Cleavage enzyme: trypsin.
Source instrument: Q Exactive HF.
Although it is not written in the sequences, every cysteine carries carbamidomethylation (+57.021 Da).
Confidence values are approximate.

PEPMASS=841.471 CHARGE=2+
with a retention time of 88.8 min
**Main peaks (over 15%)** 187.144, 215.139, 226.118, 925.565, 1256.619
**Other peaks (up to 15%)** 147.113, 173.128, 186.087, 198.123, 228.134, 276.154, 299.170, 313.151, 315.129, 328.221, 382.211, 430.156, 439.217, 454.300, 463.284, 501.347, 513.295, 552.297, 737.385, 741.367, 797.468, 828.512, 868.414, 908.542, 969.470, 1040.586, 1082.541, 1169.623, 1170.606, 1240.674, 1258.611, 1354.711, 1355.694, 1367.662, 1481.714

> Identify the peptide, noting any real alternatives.
#1 TLINAEDPPMVVVRK (0.99)

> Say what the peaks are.
  925.57 y8
  187.14 a2
  215.14 b2
  1169.62 y10
  1354.71 y12
  228.13 int(IN)
  1040.59 y9
  186.09 int(NA)
  1240.67 y11
  828.51 y7
  430.16 int(NAED)
  463.28 y8²⁺
  908.54 y8-NH3
  299.17 int(INA)
  147.11 y1
  315.13 int(NAE)
  513.30 b5
  501.35 y4
  328.22 b3

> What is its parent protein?
Ras GTPase-activating-like protein IQGAP1 (IQGAP1, P46940), residues 857 to 871.

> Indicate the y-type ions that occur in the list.
y1, y4, y7, y8, y9, y10, y11 and y12.

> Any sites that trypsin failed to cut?
Uncut after R14; total 1.

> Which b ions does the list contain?
b2, b3 and b5.